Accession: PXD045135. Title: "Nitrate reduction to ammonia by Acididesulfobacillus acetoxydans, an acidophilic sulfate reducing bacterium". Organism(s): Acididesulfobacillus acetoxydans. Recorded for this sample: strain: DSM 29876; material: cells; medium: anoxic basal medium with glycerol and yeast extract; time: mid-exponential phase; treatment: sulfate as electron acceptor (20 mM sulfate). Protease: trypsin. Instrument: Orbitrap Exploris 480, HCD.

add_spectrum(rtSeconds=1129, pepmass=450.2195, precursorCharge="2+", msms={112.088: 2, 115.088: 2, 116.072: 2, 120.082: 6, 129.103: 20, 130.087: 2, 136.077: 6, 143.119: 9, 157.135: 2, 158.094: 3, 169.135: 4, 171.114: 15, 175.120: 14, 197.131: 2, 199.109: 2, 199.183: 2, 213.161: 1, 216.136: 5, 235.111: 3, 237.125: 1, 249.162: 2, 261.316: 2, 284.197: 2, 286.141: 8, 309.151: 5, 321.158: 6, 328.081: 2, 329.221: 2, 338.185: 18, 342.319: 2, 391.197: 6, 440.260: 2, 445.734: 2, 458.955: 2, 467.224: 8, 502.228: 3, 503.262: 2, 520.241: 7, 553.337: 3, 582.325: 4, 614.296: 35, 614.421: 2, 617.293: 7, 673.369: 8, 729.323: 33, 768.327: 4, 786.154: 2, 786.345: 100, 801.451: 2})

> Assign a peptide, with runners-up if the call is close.
LGDFEYR (high)

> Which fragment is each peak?
- y6, 786.345
- y4, 614.296
- y5, 729.323
- y2, 338.185
- b2, 171.114
- y1, 175.120
- a2, 143.119
- y3, 467.224
- b3, 286.141
- imm. F, 120.082
- y2-NH3, 321.158
- imm. Y, 136.077
- y6-H2O, 768.327
- y1-NH3, 158.094
- imm. R-NH3, 112.088